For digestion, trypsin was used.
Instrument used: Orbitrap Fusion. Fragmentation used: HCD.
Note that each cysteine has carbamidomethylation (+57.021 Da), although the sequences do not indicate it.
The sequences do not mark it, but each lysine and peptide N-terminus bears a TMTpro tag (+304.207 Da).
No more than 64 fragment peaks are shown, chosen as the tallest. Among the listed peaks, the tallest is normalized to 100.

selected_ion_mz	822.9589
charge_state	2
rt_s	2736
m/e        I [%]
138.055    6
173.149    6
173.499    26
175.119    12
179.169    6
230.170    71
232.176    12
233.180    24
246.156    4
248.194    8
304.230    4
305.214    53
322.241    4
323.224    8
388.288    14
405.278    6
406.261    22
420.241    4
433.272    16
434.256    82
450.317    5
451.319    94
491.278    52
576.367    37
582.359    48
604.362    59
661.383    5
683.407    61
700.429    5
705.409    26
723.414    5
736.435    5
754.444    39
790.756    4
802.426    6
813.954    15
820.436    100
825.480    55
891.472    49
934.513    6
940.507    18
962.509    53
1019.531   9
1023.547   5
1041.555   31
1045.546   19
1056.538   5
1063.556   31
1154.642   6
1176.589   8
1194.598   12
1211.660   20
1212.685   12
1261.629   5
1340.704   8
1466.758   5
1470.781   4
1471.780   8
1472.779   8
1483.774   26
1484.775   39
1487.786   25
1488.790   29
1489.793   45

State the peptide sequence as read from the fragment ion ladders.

The precursor m/z of 822.9589 at charge 2+ translates to a neutral mass of 1643.903 Da.

y ions: C-terminus first, starting mass water plus a proton (19.018):
y1 451.319: +432.301 = K(+304.21)
y2 582.359: +131.040 = M
y3 683.407: +101.048 = T
y4 754.444: +71.037 = A
y5 825.480: +71.036 = A
y6 940.507: +115.027 = D
y7 1041.555: +101.048 = T
y8 1154.642: +113.087 = L/I
y9 1211.660: +57.018 = G
Interval from the last y ion to the full peptide (MH+): 433.25 = E with the terminal +304.21

b series, read from the N-terminus, beginning at a proton (1.007):
b1 434.256: +433.249 = E with the terminal +304.21
b2 491.278: +57.022 = G
b3 604.362: +113.084 = L/I
b4 705.409: +101.047 = T
b5 820.436: +115.027 = D
b6 891.472: +71.036 = A
b7 962.509: +71.037 = A
b8 1063.556: +101.047 = T
b9 1194.598: +131.042 = M
Step from the last b ion to MH+ less water: 432.30 = K(+304.21)

We match the spectrum to EGITDAATMK, calculated mass 1643.905 Da. Telling L from I takes more than these masses.

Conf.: 0.99
Ion assignments:
- 451.319: y1
- 582.359: y2
- 683.407: y3
- 754.444: y4
- 825.480: y5
- 940.507: y6
- 1041.555: y7
- 1154.642: y8
- 1211.660: y9
- 434.256: b1
- 491.278: b2
- 604.362: b3
- 705.409: b4
- 820.436: b5
- 891.472: b6
- 962.509: b7
- 1063.556: b8
- 1194.598: b9
- 736.435: y4-H2O
- 1023.547: y7-H2O
- 802.426: b5-H2O
- 1045.546: b8-H2O
- 1176.589: b9-H2O
- 406.261: a1
- 576.367: a3
- 934.513: a7
- 813.954: p-H2O++
- 305.214: intact tag